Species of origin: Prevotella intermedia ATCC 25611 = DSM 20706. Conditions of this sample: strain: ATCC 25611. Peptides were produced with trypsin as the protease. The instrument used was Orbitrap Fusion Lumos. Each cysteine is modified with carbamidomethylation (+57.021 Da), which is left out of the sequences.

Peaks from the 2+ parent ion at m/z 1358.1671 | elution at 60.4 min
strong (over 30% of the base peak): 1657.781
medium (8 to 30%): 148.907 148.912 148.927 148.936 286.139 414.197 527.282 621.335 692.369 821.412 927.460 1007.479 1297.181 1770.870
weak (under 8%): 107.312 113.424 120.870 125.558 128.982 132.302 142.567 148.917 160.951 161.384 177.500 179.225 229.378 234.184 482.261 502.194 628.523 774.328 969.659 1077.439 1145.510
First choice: DGLQLLSM[Oxidation]AIPYQYVADEAPSYVR
How sure: probable, 90%
Other contenders: n/a
Modifications: oxidation on M8
Formula: C122H187N29O39S
Bonds covered: 9 of 23
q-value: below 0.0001
Observed mass: 2714.320 Da
Peak annotations: 621.335 [y5], 692.369 [y6], 821.412 [y7], 1007.479 [y9], 1657.781 [y14], 1770.870 [y15], 286.139 [b3], 414.197 [b4], 527.282 [b5], 927.460 [b9-H2O]